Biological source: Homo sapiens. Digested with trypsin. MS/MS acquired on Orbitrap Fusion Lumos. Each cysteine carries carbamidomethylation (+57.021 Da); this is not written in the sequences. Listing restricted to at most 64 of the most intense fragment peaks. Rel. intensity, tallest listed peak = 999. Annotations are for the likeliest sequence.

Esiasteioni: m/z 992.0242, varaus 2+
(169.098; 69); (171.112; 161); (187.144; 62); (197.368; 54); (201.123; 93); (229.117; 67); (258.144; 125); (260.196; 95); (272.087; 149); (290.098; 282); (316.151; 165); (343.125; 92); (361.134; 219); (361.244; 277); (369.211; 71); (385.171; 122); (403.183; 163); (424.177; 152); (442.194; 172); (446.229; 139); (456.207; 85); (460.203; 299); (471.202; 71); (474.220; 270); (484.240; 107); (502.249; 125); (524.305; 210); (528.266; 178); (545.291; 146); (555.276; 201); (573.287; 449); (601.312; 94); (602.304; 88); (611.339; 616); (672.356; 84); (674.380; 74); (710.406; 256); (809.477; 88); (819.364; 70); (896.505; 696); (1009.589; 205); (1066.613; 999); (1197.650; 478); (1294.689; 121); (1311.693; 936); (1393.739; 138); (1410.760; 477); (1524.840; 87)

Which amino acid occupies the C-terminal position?
Lysine, i.e. K.

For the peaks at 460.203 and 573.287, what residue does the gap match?
The difference is 113.084, which corresponds to leucine or isoleucine (L/I), residue mass 113.084.

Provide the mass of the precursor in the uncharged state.
Neutral mass = 2 × (m/z − 1.00728) = 1982.034 Da.

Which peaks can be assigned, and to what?
260.196,y2 +LK
361.244,y3 +T
524.305,y4 +Y
611.339,y5 +S
710.406,y6 +V
809.477,y7 +V
896.505,y8 +S
1009.589,y9 +I
1066.613,y10 +G
1197.650,y11 +M
1311.693,y12 +N
1410.760,y13 +V
171.112,b2 +VA
258.144,b3 +S
460.203,b5 +SD
573.287,b6 +L
672.356,b7 +V
1393.739,y13-NH3
442.194,b5-H2O
555.276,b6-H2O
545.291,a6
201.123,internal IS
229.117,internal DL
272.087,internal SSD-H2O
290.098,internal SSD
316.151,internal SDL
361.134,internal ASSD
403.183,internal SSDL

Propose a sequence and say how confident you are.
  VASSDLVNMGISVVSYTLK, probability 99%

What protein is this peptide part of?
Flotillin-1 (FLOT1, O75955), residues 134 to 152.

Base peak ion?
Peak m/z 1066.613 -> y10: the last 10 residues (GISVVSYTLK), charge 1+.

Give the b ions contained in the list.
b2, b3, b5, b6 and b7.

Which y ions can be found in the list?
y2, y3, y4, y5, y6, y7, y8, y9, y10, y11, y12 and y13.